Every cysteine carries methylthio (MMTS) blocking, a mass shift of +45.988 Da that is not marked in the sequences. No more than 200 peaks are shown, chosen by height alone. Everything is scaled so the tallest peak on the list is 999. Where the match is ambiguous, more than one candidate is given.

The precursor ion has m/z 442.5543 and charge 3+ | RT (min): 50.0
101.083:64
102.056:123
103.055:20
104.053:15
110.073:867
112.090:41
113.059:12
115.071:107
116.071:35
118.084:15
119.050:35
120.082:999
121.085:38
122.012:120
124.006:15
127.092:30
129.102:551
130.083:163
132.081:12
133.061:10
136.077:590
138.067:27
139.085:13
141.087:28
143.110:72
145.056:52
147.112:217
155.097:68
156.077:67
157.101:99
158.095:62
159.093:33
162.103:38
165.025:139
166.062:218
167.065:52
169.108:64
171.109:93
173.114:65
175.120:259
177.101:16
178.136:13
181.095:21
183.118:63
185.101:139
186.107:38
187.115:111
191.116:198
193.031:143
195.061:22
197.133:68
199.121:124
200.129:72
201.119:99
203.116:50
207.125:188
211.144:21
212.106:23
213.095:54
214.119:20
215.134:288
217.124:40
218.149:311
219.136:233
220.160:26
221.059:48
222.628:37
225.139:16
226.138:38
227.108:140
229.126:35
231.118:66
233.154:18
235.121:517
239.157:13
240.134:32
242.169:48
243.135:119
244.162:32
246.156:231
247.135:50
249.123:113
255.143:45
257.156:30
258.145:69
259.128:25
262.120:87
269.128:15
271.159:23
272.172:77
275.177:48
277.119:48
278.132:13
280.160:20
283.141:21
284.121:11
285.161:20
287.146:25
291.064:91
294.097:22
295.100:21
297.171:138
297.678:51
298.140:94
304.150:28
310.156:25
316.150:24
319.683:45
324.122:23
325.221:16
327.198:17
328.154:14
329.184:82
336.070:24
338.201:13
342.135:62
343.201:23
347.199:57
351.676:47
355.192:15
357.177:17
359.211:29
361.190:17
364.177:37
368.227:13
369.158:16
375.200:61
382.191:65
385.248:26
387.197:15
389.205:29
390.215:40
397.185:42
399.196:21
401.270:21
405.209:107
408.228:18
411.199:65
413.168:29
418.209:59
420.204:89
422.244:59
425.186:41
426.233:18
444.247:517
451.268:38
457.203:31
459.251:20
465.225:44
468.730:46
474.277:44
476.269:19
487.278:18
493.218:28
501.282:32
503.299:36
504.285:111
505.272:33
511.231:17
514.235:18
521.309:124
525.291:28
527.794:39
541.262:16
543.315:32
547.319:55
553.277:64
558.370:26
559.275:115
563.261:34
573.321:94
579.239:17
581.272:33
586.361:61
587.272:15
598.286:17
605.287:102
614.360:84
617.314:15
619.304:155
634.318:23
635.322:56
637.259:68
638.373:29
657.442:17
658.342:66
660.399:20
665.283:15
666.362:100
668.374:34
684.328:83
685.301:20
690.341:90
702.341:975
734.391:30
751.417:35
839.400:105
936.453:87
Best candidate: IEFPHPTEEAR
Estimated probability: 99%
Close rivals: none found
Modified residues: none; Chemical formula: C59H88N16O19; Calculated mass: 1324.6412 Da; Matched intensity: 28%; Backbone bonds with an ion: 8 of 10; Species: Solanum tuberosum; Neutral mass: 1324.641 Da; Order not shown by the fragments: I1-E2, T7-E8
What each peak is: 102.056 [E immonium], 110.073 [H immonium], 120.082 [F immonium], 121.085 [F immonium iso1], 158.095 [y1-NH3], 175.120 [y1], 229.126 [y2-NH3], 243.135 [b2], 246.156 [y2], 351.676 [y6 2+], 361.190 [b6 2+], 375.200 [y3], 411.199 [y7-H2O 2+], 420.204 [y7 2+], 468.730 [y8 2+], 511.231 [int. EFPH], 587.272 [y5-H2O], 605.287 [y5], 684.328 [y6-H2O], 702.341 [y6], 839.400 [y7], 936.453 [y8]

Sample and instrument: Taxonomy: Solanum tuberosum. Sample details: material: tuber tissue. Enzyme used for proteolysis: trypsin. Data acquired on Q Exactive.